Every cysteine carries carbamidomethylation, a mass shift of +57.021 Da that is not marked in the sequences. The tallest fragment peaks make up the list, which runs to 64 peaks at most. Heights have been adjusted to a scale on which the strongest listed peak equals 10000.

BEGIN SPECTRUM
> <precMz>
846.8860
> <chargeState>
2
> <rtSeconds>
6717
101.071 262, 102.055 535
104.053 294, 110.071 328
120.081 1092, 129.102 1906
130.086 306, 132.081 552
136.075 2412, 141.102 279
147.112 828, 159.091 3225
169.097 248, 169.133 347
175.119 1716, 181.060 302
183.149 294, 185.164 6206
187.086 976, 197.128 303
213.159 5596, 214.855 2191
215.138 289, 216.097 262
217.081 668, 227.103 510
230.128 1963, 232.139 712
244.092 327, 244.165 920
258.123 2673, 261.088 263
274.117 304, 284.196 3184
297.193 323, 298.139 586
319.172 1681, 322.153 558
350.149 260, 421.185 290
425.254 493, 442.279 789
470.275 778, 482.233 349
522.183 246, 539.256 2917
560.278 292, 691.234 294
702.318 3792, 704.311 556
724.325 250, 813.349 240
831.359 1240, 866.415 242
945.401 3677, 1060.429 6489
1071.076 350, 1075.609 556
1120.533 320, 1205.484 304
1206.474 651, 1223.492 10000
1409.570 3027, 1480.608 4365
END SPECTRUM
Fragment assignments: 175.119 (y1 +R) | 232.139 (y2 +G) | 319.172 (y3 +S) | 482.233 (y4 +Y) | 539.256 (y5 +G) | 702.318 (y6 +Y) | 831.359 (y7 +E) | 945.401 (y8 +N) | 1060.429 (y9 +D) | 1223.492 (y10 +Y) | 1409.570 (y11 +W) | 1480.608 (y12 +A) | 213.159 (b2 +LV) | 284.196 (b3 +A) | 470.275 (b4 +W) | 813.349 (y7-H2O) | 1205.484 (y10-H2O) | 1206.474 (y10-NH3) | 185.164 (a2) | 442.279 (a4) | 216.097 (NE-CO internal) | 230.128 (AW-CO internal) | 244.092 (NE internal) | 258.123 (AW internal) | 322.153 (WY-CO internal) | 350.149 (WY internal) | 421.185 (AWY internal) | 522.183 (YDNE internal) | 102.055 (imm E) | 136.075 (imm Y) | 159.091 (imm W)
Possible identities:
1. LVAWYDNEYGYSGR, 0.99
Modified residues: none; Theoretical neutral mass: 1691.7580 Da; Precursor error: -0.3 ppm; Bond coverage: 12 of 13; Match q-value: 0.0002; Precursor neutral mass: 1691.757 Da; Order not shown by the fragments: L1-V2

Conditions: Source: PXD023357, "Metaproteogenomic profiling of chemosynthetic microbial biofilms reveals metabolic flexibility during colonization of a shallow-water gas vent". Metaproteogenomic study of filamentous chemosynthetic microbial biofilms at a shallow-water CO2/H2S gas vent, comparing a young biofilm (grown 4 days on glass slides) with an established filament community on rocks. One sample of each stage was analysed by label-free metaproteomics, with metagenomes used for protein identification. The sample: organism: microbial mat metagenome (Epsilon- and Gammaproteobacteria); material: filamentous microbial biofilm; setting: shallow-water marine gas vent, about 3 m depth; extract: total protein, Laemmli buffer and urea, in-gel trypsin digest; method: label-free nanoLC-MS/MS, C18, Q Exactive HF, data-dependent acquisition. Cleaved with trypsin.